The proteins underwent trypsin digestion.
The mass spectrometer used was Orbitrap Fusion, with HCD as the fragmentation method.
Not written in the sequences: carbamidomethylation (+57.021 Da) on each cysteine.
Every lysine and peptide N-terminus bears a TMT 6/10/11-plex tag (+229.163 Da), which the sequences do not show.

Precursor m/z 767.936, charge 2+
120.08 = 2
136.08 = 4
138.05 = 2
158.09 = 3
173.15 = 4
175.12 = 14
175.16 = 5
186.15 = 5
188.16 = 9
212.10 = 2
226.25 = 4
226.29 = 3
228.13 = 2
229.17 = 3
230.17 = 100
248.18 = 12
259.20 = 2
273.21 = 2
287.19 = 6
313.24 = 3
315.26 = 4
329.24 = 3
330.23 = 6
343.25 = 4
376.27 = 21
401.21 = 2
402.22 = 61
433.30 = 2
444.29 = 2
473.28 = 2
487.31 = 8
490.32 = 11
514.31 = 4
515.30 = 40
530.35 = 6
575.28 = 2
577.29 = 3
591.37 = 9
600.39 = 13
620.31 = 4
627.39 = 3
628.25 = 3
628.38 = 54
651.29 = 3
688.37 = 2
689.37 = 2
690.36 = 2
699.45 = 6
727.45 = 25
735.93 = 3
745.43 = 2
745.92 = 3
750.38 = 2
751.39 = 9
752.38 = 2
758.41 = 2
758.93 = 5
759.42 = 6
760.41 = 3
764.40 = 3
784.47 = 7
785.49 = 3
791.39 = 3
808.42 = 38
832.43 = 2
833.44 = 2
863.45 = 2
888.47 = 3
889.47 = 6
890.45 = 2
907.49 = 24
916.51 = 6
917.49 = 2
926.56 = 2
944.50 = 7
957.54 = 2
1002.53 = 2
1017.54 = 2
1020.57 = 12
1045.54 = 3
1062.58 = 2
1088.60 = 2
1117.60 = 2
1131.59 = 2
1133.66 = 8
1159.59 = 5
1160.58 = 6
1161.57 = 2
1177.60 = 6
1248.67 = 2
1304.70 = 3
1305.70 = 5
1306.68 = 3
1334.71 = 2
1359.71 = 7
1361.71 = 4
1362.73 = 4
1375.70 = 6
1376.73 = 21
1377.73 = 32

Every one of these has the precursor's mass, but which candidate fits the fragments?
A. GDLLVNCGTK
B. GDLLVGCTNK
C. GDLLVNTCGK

(B)
Matches (b and y ions) = 12 for A, 18 for B and 13 for C.

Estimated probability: 0.99
Peaks accounted for:
| m/z | ion |
|---|---|
| 230.17 | intact tag |
| 402.22 | b2 |
| 628.38 | b4 |
| 515.30 | b3 |
| 808.42 | y5 |
| 727.45 | b5 |
| 907.49 | y6 |
| 376.27 | y1 |
| 600.39 | a4 |
| 1020.57 | y7 |
| 490.32 | y2 |
| 591.37 | y3 |
| 751.39 | y4 |
| 1133.66 | y8 |
| 487.31 | a3 |
| 784.47 | b6 |
| 944.50 | b7 |
| 759.42 | prec-17^2 |
| 889.47 | y6-18 |
| 699.45 | a5 |
| 916.51 | a7 |
| 287.19 | b1 |
| 758.93 | prec-18^2 |
| 1159.59 | b9 |
| 1045.54 | b8 |
| 791.39 | y5-17 |
| 890.45 | y6-17 |
| 259.20 | a1 |
| 1248.67 | y9 |